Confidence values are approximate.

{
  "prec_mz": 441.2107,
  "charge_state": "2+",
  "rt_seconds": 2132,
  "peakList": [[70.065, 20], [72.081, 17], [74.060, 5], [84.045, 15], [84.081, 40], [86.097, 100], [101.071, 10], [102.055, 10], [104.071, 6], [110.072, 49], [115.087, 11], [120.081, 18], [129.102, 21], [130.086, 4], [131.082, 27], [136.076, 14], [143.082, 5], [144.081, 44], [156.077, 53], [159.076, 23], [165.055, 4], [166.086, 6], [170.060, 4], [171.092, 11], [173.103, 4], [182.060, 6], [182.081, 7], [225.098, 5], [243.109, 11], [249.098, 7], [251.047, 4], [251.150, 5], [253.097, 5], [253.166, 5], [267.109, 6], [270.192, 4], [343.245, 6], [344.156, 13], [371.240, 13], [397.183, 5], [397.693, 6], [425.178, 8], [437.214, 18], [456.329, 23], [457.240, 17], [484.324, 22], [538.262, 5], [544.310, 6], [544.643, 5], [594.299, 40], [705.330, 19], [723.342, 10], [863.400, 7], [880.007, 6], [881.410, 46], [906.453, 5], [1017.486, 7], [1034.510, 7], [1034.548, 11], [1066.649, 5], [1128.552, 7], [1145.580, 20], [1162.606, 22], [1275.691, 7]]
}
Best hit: SAEHLTSH
Assignment confidence: confident, 99%
Molecular formula: C36H56N12O14; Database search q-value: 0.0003; Organism: Homo sapiens
Fragment assignments: 74.060: imm T; 84.045: imm E-H2O; 86.097: imm L/I; 102.055: imm E; 110.072: imm H; 131.082: a2; 156.077: y1; 159.076: b2; 225.098: y2-H2O; 243.109: y2; 249.098: internal EH-H2O; 251.150: internal HL; 267.109: internal EH; 344.156: y3; 397.183: a4; 397.693: y7++; 425.178: b4; 457.240: y4; 538.262: b5; 594.299: y5; 705.330: y6-H2O; 723.342: y6; 881.410: parent
Looks chimeric with: IRTLLQARNFERNK [z=4] - 270.192: b2; 371.240: b3; 484.324: b4; 1034.548: y8; 1066.649: b9; 1162.606: y9; 1275.691: y10

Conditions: The study's record names Homo sapiens and Human immunodeficiency virus 1. The sample: strain: CD4.221-C*12:02; material: B lymphoblastoid cells; treatment: HIV-1 NL4-3 PolV472A infection; genotype: virus Pol V472A mutant; time: 3 days post infection; extract: HLA class I peptides (W6/32 immunoprecipitation); fraction: even fraction pool. No enzymatic digestion preceded the measurement of these peptides. Measured on Q Exactive HF.